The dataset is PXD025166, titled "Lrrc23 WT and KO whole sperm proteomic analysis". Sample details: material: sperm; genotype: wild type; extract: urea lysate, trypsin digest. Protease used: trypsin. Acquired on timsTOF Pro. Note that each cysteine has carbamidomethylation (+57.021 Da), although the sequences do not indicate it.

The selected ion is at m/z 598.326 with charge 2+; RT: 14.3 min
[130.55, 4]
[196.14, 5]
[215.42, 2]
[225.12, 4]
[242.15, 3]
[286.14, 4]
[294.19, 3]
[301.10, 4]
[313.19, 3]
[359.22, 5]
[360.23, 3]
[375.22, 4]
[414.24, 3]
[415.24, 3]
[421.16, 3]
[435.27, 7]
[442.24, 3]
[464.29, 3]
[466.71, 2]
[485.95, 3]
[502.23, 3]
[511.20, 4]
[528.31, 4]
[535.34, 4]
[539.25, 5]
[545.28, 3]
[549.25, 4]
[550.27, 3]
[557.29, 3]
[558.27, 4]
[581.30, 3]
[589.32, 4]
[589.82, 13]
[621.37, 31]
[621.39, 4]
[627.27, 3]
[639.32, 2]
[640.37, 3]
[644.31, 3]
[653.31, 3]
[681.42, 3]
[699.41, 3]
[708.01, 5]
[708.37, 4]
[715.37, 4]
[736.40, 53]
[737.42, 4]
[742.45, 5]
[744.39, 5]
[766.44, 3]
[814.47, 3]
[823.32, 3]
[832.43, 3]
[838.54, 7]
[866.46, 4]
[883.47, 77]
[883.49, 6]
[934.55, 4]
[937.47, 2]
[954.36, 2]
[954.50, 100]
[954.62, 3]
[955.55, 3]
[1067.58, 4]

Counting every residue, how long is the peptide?
Its length is 10 residues.

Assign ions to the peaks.
mz,ion
954.50,y8
883.47,y7
736.40,y6
621.37,y5
589.82,parent-NH3++
435.27,y3
589.32,parent-H2O++
225.12,b2-NH3
1067.58,y9
442.24,y7++
242.15,b2
313.19,b3
644.31,b6-H2O
937.47,y8-NH3

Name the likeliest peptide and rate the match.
{"QLAFDSVFLR": "secure"}

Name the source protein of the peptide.
Conserved oligomeric Golgi complex subunit 7 (Cog7, Q3UM29), residues 580 to 589.

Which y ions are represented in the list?
y3, y5, y6, y7, y8 and y9.